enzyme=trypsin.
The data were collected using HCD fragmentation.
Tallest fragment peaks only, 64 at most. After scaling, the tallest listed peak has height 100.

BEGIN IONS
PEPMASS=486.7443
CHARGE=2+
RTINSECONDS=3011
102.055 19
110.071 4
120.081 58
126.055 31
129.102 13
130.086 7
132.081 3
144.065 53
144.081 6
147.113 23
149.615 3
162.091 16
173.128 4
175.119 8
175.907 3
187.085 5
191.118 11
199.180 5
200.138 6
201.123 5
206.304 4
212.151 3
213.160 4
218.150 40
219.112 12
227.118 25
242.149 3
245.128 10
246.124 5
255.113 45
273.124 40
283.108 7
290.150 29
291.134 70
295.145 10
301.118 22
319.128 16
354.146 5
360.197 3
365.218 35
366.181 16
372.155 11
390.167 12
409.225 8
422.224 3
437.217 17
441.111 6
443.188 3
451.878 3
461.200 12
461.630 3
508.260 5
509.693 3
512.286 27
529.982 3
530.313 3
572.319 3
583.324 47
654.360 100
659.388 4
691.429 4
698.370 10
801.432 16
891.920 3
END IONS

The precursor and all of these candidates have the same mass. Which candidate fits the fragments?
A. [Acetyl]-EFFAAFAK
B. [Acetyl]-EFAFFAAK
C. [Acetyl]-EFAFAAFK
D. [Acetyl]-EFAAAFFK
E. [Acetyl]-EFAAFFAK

E
b and y ion matches: 6 for A, 7 for B, 7 for C, 8 for D and 10 for E.

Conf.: very strong
Fragment annotation:
102.055 imm(E)
120.081 imm(F)
129.102 y1-H2O
130.086 y1-NH3
144.065 a1
147.113 y1
191.118 int(FA-CO)
200.138 y2-H2O
201.123 y2-NH3
218.150 y2
219.112 int(FA)
290.150 int(FAA)
291.134 a2
295.145 int(FF)
301.118 b2-H2O
319.128 b2
365.218 y3
366.181 int(AFF)
372.155 b3-H2O
390.167 b3
437.217 int(FAAF)
443.188 b4-H2O
461.200 b4
512.286 y4
583.324 y5
654.360 y6
801.432 y7